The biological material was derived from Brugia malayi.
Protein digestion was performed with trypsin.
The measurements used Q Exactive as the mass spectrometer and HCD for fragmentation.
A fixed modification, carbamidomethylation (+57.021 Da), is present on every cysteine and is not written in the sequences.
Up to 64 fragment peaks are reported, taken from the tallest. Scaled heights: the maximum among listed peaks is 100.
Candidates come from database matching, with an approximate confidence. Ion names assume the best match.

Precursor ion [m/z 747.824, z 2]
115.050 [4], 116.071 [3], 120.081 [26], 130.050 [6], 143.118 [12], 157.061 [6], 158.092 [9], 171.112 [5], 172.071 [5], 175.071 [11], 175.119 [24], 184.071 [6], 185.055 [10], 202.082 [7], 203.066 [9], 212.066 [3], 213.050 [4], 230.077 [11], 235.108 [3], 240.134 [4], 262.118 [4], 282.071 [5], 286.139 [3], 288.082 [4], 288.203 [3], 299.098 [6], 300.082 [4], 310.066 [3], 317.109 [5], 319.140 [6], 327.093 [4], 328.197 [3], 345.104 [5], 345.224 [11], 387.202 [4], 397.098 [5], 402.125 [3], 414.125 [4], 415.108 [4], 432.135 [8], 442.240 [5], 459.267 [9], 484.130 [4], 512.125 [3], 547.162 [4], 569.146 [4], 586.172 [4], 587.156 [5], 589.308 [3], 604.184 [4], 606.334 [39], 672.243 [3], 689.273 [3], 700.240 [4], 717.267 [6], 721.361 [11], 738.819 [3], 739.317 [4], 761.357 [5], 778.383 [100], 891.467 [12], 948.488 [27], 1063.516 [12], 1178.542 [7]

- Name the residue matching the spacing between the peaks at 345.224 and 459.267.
  Here the gap is 114.043, a match for asparagine (N) with its residue mass of 114.043.

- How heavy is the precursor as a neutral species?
  1493.633 Da, the result of (m/z minus 1.00728) times 2.

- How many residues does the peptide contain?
  Number of residues: 14.

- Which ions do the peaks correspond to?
  y1 +R = 175.119 | y2 +I = 288.203 | y3 +G = 345.224 | y4 +N = 459.267 | y5 +F = 606.334 | y6 +D = 721.361 | y7 +G = 778.383 | y8 +I = 891.467 | y9 +G = 948.488 | y10 +D = 1063.516 | y11 +D = 1178.542 | b2 +DS = 203.066 | b3 +N = 317.109 | b4 +D = 432.135 | b5 +D = 547.162 | b6 +G = 604.184 | b7 +I = 717.267 | y1-NH3 = 158.092 | y3-NH3 = 328.197 | y4-NH3 = 442.240 | y5-NH3 = 589.308 | y7-NH3 = 761.357 | b2-H2O = 185.055 | b3-H2O = 299.098 | b3-NH3 = 300.082 | b4-H2O = 414.125 | b4-NH3 = 415.108 | b6-H2O = 586.172 | b6-NH3 = 587.156 | b7-NH3 = 700.240 | a2 = 175.071 | a7 = 689.273 | prec-H2O++ = 738.819 | prec-NH3++ = 739.317 | internal GI-CO = 143.118 | internal GI = 171.112 | internal NG = 172.071 | internal SN-H2O = 184.071 | internal SN = 202.082 | internal ND = 230.077 | internal FN = 262.118 | internal DGI = 286.139 | internal DDG = 288.082 | internal FNG = 319.140 | internal NDD = 345.104 | internal NDDG = 402.125 | Imm-F = 120.081

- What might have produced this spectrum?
  DSNDDGIGDFNGIR
Match confidence: 0.99
Also possible: n/a

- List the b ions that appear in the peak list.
  b2, b3, b4, b5, b6 and b7.